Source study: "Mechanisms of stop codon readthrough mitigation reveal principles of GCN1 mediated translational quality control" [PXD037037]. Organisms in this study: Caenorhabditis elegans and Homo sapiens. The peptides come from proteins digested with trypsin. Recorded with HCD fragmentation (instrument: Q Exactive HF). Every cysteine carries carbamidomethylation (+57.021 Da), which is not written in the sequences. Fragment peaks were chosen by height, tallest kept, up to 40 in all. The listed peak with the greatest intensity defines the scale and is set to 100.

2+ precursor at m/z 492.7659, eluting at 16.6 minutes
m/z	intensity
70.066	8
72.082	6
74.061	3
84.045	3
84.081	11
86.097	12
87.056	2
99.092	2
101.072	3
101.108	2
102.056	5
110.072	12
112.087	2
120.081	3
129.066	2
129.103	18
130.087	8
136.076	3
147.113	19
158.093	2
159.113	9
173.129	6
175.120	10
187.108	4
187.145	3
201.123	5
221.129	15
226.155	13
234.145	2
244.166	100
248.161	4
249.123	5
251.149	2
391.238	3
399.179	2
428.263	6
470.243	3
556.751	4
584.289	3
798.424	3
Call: SVTITNHGR, 90%
Mods: none
Formula: C40H69N15O14
Theoretical neutral mass: 983.5148 Da
Error: +2.4 ppm
Share of listed intensity explained: 21%
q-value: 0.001
Protein match: Cytoplasmic aconitate hydratase (aco-1, Q23500)
Taxon: Caenorhabditis elegans
Measured neutral mass: 983.517 Da
Explained peaks:
72.082 imm(V)
74.061 imm(T)
86.097 imm(L/I)
87.056 imm(N)
110.072 imm(H)
112.087 imm(R-17)
158.093 y1-17
159.113 a2
175.120 y1
187.108 b2
584.289 y5
798.424 y7